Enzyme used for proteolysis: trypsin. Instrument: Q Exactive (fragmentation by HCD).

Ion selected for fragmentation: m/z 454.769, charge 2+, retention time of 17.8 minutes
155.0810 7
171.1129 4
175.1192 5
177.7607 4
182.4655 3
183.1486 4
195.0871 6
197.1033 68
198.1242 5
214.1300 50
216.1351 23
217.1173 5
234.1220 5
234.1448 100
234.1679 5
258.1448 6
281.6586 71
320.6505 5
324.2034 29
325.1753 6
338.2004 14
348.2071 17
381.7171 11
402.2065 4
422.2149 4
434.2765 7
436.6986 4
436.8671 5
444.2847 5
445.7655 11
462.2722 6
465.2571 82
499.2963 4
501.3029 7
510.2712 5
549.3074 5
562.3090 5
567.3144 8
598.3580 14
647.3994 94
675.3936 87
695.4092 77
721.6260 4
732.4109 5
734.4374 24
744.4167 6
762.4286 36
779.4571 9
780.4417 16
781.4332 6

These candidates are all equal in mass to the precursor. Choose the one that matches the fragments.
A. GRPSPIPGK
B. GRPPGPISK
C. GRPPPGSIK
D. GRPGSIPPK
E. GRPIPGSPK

Select B (GRPPGPISK). Counting the matched b and y ions gives 6 for A, 14 for B, 10 for C, 6 for D and 6 for E.

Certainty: 99%
Matched peaks: 234.1448 -> y2+; 444.2847 -> y4+; 501.3029 -> y5+; 598.3580 -> y6+; 695.4092 -> y7+; 348.2071 -> y7++; 214.1300 -> b2+; 465.2571 -> b5+; 562.3090 -> b6+; 281.6586 -> b6++; 675.3936 -> b7+; 338.2004 -> b7++; 762.4286 -> b8+; 381.7171 -> b8++; 216.1351 -> y2-H2O+; 217.1173 -> y2-NH3+; 197.1033 -> b2-NH3+; 744.4167 -> b8-H2O+; 647.3994 -> a7+; 445.7655 -> prec-H2O++; 155.0810 -> internal PG; 462.2722 -> internal PPGPI; 549.3074 -> internal PPGPIS